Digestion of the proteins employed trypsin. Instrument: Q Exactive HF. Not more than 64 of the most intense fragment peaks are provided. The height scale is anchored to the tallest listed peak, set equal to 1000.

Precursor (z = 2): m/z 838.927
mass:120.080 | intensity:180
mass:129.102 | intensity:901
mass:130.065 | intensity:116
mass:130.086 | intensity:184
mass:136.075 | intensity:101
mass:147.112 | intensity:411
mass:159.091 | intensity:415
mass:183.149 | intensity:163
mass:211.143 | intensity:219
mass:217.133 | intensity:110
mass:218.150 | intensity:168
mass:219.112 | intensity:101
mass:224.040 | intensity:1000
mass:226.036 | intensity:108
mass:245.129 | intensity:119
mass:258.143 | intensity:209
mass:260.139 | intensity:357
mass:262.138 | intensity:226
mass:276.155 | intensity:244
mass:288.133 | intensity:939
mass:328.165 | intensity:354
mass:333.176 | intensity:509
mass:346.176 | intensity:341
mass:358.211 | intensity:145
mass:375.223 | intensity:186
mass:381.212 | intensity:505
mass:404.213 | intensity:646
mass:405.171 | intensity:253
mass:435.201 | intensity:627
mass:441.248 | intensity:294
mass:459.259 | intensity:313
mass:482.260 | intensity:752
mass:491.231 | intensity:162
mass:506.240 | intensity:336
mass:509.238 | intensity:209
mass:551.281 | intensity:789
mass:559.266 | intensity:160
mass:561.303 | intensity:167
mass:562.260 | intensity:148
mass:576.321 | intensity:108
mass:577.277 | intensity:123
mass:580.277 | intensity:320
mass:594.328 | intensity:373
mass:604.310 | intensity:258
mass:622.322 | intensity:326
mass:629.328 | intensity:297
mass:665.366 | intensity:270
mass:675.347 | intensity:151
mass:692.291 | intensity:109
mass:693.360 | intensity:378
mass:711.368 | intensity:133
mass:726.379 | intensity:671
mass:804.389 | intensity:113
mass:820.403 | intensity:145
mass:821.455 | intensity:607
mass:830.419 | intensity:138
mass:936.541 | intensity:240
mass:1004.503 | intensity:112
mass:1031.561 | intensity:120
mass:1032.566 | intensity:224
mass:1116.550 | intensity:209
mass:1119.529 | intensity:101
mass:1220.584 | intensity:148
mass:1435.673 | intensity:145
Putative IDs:
#1 KLNTTDTVNEWVEK - high
PTMs: none
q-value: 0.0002
Observed mass: 1675.839 Da
Residues whose order the peaks leave open: K1-L2, N3-T4, T7-V8, N9-E10
Fragment ions:
y1-H2O: 129.10
y1-NH3: 130.09
y1: 147.11
imm W: 159.09
y2-H2O: 258.14
y2: 276.16
y3: 375.22
y4: 561.30
y6: 804.39
p-NH3 2+: 830.42
y8: 1004.50
b10: 1116.55
y9: 1119.53
y10: 1220.58
y12: 1435.67